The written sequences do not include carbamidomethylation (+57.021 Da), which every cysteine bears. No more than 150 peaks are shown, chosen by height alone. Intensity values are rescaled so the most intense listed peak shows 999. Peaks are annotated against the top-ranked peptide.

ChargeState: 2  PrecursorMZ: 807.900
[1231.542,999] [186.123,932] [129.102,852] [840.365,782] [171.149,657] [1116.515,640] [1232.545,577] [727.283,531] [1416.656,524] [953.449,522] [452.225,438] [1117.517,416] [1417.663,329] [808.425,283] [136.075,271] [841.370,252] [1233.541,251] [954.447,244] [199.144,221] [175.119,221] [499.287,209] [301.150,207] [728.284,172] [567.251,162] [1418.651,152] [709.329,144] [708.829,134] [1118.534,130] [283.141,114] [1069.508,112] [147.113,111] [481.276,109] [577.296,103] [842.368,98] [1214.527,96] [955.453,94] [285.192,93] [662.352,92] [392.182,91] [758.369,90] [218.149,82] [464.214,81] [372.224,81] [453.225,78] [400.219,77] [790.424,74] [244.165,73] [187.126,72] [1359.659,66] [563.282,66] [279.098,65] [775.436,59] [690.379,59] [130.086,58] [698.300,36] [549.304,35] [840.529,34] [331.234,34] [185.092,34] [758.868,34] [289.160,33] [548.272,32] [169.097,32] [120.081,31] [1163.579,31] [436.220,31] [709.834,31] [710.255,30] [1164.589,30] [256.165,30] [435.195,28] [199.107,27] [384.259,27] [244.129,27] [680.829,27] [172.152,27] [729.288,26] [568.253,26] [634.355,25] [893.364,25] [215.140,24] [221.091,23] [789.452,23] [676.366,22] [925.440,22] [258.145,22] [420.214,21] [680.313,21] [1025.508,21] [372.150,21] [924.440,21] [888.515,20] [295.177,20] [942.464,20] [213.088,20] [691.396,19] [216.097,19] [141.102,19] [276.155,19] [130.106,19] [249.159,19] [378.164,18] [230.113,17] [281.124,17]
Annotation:
1231.542 → y9
186.123 → internal GK
840.365 → y6
171.149 → a2
1116.515 → y8
1232.545 → y9 iso1
727.283 → y5
1416.656 → y11
953.449 → y7
452.225 → y3
1117.517 → y8 iso1
1417.663 → y11 iso1
136.075 → imm(Y)
841.370 → y6 iso1
1233.541 → y9 iso2
954.447 → y7 iso1
199.144 → b2
175.119 → y1
499.287 → b5
301.150 → internal GKD
728.284 → y5 iso1
567.251 → y4
709.329 → y11^2+ iso1
708.829 → y11^2+
481.276 → b5-H2O
842.368 → y6 iso2
1214.527 → y9-NH3
955.453 → y7 iso2
285.192 → internal VGK
662.352 → b6
392.182 → internal DYL
758.369 → y12^2+
464.214 → internal GKDY
453.225 → y3 iso1
400.219 → internal VGKD
187.126 → internal GK iso1
279.098 → internal DY
775.436 → b7
758.868 → y12^2+ iso1
289.160 → y2
1163.579 → b10
709.834 → y11^2+ iso2
710.255 → y5-NH3
1164.589 → b10 iso1
256.165 → b3
435.195 → y3-NH3
384.259 → b4
244.129 → internal KD
172.152 → a2 iso1
729.288 → y5 iso2
568.253 → y4 iso1
634.355 → a6
680.313 → y10^2+
888.515 → b8
Sequences that fit:
1. VVGKDYLLCDYNR (99%)
Calculated mass: 1613.7872 Da | Bond coverage: 12 of 12 | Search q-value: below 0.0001 | Observed mass: 1613.785 Da | Residues whose order the peaks leave open: none

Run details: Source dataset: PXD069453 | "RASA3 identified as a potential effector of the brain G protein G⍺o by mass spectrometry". Material from Mus musculus was analysed. Whole brain lysate pretreated with GDP or GTPγS; anti-Gαo or control IgG crosslinked-bead IP; short SDS-PAGE gel plug, in-gel trypsin digestion; nanoACQUITY UPLC C18, Q Exactive Plus DDA HCD. Sample conditions: material: whole brain lysate immunoprecipitate; treatment: control IgG IP; extract: gel plug in-gel tryptic digest. Proteins were subjected to digestion with trypsin. The mass spectrometer was Q Exactive Plus.